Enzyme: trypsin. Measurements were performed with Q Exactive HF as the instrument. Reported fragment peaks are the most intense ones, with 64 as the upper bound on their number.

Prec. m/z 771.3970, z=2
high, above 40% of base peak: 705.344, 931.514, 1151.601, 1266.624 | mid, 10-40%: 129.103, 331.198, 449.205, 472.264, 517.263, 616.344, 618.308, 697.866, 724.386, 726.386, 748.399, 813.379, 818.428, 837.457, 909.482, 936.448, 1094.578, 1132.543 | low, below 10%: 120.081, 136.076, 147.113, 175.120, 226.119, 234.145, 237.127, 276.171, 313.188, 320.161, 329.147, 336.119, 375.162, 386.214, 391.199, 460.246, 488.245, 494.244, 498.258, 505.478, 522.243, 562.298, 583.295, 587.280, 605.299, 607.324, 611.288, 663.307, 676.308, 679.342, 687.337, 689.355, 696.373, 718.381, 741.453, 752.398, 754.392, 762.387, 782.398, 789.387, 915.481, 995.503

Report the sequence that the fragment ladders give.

Neutral mass 1540.779 Da (precursor m/z 771.3970, 2+).

y ions in order from the C-terminus, measured from water plus a proton (19.018):
y1 147.113: +128.095 = K
y2 234.145: +87.032 = S
y3 331.198: +97.053 = P
y4 460.246: +129.048 = E
y5 517.263: +57.017 = G
y6 618.308: +101.045 = T
y7 705.344: +87.036 = S
y8 818.428: +113.084 = L/I
y9 931.514: +113.086 = L/I
y10 1094.578: +163.064 = Y
y11 1151.601: +57.023 = G
y12 1266.624: +115.023 = D
Final y -> MH+: 275.16 = possibly F + K

b ions, from the N-terminus, starting at a proton (1.007):
b2 276.171: +275.164 = possibly F + K
b3 391.199: +115.028 = D
b5 611.288: +220.089 = possibly G + Y
b7 837.457: +226.169 = possibly L/I + L/I

Together the steps give <gap 275.164>DGYLLSTGEPSK, with each open stretch written as its mass. Read L as L or I.

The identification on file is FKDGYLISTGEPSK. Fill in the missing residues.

- FK: calculated 275.163, observed 275.164
Peptide mass: 1540.777 Da (calculated).

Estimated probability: 0.99
Fragment annotation: {"1266.624": "y12", "705.344": "y7", "931.514": "y9", "1151.601": "y11", "818.428": "y8", "331.198": "y3", "618.308": "y6", "697.866": "y13^2", "129.103": "y1-H2O", "1094.578": "y10", "517.263": "y5", "837.457": "b7", "449.205": "internal-DGYL", "687.337": "y7-H2O", "336.119": "internal-DGY", "391.199": "b3", "762.387": "prec-H2O^2", "689.355": "y13-NH3^2", "276.171": "b2", "611.288": "b5", "234.145": "y2", "313.188": "y3-H2O", "147.113": "y1", "136.076": "imm(Y)", "120.081": "imm(F)", "460.246": "y4"}